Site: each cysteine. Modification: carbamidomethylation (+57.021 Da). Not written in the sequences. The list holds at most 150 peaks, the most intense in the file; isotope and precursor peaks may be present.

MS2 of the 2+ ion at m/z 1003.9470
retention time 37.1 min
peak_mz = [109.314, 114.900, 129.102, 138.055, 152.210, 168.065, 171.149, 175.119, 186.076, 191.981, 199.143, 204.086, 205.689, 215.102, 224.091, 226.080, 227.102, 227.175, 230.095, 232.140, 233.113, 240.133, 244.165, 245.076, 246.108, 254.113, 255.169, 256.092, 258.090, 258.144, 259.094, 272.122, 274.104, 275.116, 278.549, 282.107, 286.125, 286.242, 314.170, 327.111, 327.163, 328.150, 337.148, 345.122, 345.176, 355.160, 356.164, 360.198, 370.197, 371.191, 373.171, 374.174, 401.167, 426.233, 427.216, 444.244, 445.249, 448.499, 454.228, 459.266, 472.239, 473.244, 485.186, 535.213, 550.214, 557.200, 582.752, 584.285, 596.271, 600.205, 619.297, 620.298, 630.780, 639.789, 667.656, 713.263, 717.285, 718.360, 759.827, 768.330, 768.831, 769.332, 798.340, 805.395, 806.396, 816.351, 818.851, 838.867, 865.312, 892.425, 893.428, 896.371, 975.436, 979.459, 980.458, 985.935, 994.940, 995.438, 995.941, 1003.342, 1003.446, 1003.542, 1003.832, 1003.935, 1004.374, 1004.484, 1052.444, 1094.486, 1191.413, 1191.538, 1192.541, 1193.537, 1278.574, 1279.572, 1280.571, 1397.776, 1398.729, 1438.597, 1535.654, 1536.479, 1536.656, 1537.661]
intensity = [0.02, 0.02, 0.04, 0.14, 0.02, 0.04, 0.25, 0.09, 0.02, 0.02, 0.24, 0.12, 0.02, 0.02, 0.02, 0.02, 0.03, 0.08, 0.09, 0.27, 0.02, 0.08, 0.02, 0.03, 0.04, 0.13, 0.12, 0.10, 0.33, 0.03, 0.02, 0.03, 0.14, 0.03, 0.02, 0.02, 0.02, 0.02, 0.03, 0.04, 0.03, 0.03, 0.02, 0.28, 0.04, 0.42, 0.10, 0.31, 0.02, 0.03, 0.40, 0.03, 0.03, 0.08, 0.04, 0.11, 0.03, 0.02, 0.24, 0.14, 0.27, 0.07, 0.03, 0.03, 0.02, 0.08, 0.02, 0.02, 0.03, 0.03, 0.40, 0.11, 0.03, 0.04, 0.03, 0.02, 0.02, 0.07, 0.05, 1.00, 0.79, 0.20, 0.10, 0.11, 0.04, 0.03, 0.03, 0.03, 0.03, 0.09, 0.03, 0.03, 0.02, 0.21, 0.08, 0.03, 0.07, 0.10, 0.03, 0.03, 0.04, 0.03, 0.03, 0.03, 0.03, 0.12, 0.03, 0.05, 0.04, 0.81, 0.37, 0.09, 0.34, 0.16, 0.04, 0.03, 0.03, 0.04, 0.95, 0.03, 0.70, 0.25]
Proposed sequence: VVDGTPCSPDSSSVCVQGR
Confidence in the match: 99%
Molecular formula: C79H131N25O32S2 | Order not fixed by the main ion series: none
Labelled peaks: y(1) at 175.119; y(2) at 232.140; y(3) at 360.198; y(4) at 459.266; y(5) at 619.297; y(6) at 718.360; y(7) at 805.395; y(8) at 892.425; y(9) at 979.459; y(10) at 1094.486; y(11) at 1191.538; y(11)(2+) at 596.271; y(12) at 1278.574; y(12)(2+) at 639.789; y(13) at 1438.597; y(14) at 1535.654; y(14)(2+) at 768.330; y(15)(2+) at 818.851; b(2) at 199.143; b(3) at 314.170; b(4) at 371.191; b(5) at 472.239; b(8) at 816.351; y(12)-H2O(2+) at 630.780; y(17)-NH3(2+) at 896.371; b(5)-H2O at 454.228; b(8)-H2O at 798.340; a(2) at 171.149; a(5) at 444.244; precursor-H2O(2+) at 994.940; internal-VD at 215.102; internal-PC-CO at 230.095; internal-DGT-H2O at 256.092; internal-PC at 258.090; internal-VDG at 272.122; internal-DGT at 274.104; internal-PCS-H2O at 327.111; internal-PCS at 345.122; internal-VDGT at 373.171; internal-PCSPD at 557.200; internal-PC iso1 at 259.094; internal-VDGT iso1 at 374.174; a(5) iso1 at 445.249; b(5) iso1 at 473.244; y(5) iso1 at 620.298; y(14)(2+) iso1 at 768.831; y(14)(2+) iso2 at 769.332; y(7) iso1 at 806.396; y(8) iso1 at 893.428; y(9) iso1 at 980.458; precursor-H2O(2+) iso1 at 995.438; precursor-H2O(2+) iso2 at 995.941; y(11) iso1 at 1192.541; y(11) iso2 at 1193.537; y(12) iso1 at 1279.572; y(12) iso2 at 1280.571; y(14) iso1 at 1536.656; y(14) iso2 at 1537.661

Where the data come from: Sample species: Homo sapiens. The sample: method: strong cation exchange fractionation; extract: strong cation exchange peptide fraction; fraction: SCX fraction 2. The digesting enzyme was trypsin. How were the ions fragmented? By HCD.